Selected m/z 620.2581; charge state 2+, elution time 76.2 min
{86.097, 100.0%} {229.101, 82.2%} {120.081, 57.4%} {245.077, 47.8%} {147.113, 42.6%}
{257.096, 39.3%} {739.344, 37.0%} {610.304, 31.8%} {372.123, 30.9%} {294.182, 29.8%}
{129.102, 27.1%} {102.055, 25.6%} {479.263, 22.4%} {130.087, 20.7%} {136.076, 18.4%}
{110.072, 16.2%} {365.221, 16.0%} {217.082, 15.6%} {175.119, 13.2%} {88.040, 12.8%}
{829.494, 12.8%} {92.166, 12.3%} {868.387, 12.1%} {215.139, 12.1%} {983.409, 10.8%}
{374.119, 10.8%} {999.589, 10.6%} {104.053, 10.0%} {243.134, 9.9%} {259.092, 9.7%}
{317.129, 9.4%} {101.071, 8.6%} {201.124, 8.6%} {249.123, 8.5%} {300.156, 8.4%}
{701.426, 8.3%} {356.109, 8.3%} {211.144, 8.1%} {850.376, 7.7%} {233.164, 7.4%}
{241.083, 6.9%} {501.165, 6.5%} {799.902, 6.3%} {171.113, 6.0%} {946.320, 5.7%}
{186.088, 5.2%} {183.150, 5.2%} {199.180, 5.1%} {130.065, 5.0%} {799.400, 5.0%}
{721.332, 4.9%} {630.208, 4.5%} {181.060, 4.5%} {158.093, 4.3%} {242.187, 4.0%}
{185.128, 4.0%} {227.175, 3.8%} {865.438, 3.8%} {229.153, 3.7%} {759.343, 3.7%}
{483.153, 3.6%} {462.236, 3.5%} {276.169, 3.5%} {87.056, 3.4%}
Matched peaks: y1 +K = 147.113, y2 +F = 294.182, y3 +A = 365.221, y4 +N = 479.263, y5 +M = 610.304, y6 +E = 739.344, y7 +E = 868.387, y8 +D = 983.409, b2 +C[Pyro-carbamidomethyl]L = 257.096, b3 +D = 372.123, b4 +E = 501.165, b5 +E = 630.208, b8 +MNA = 946.320, y1-H2O = 129.102, y1-NH3 = 130.087, y2-H2O = 276.169, y4-NH3 = 462.236, y6-H2O = 721.332, y7-H2O = 850.376, b4-H2O = 483.153, a2 = 229.101, internal-NA-CO = 158.093, internal-NA = 186.088, internal-DE-CO = 217.082, internal-EE-H2O = 241.083, internal-DE = 245.077, internal-EE = 259.092, internal-MNA = 317.129, internal-DEE-H2O = 356.109, internal-DEE = 374.119, L/I immonium = 86.097, N immonium = 87.056, D immonium = 88.040, E immonium = 102.055, M immonium = 104.053, F immonium = 120.081
Plausible peptides:
#1 C[Pyro-carbamidomethyl]LDEEMNAFK | leaning, 75%
#2 none of these | doubtful, 25%

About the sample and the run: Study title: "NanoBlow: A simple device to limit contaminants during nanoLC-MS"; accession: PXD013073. Species of origin: Mus musculus. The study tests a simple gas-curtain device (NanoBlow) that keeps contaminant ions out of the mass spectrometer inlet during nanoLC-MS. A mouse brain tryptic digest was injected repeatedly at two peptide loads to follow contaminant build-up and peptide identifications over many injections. Sample conditions: material: brain tryptic digest; dose: 100 ng peptide injected. Proteins were cut into peptides with trypsin. Spectra were acquired by HCD fragmentation; the instrument was Q Exactive.